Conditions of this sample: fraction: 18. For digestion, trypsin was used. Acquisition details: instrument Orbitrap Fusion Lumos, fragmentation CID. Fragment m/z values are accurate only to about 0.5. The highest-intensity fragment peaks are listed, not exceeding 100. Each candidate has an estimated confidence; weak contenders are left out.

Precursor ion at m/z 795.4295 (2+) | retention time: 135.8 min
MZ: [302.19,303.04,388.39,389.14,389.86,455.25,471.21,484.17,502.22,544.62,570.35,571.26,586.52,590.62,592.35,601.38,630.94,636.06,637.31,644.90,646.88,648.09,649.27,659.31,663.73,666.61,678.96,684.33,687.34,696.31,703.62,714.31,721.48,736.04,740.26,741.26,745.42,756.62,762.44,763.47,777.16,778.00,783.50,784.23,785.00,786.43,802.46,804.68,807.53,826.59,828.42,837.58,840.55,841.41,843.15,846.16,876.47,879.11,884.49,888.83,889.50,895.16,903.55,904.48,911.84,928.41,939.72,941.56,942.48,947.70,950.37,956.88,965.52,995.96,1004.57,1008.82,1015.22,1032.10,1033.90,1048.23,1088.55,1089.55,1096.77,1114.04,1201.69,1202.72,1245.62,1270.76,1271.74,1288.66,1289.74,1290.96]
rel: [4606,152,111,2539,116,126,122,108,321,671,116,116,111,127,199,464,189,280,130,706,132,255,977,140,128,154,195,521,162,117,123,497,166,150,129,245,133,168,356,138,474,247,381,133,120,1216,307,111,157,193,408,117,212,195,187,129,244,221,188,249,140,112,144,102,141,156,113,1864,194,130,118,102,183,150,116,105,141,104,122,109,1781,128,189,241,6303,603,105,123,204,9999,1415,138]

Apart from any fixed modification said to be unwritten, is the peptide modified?
Yes. What should be reported: a TMT 6/10/11-plex tag on the N-terminus.

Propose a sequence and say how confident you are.
[+229.1629]-ASPTQNLFLSPW
P(correct): 0.99

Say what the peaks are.
ion	m/z
y2	302.19
y3	389.14
y4	502.22
y5	649.27
b5	714.31
y6	762.44
y6 iso1	763.47
p-H2O^2+	786.43
b6	828.42
y7	876.47
b7	941.56
b7 iso1	942.48
b8	1088.55
b8 iso1	1089.55
b9	1201.69
b10	1288.66

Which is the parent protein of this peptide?
Plasminogen activator inhibitor 2 (SERPINB2, P05120), residues 22 to 33.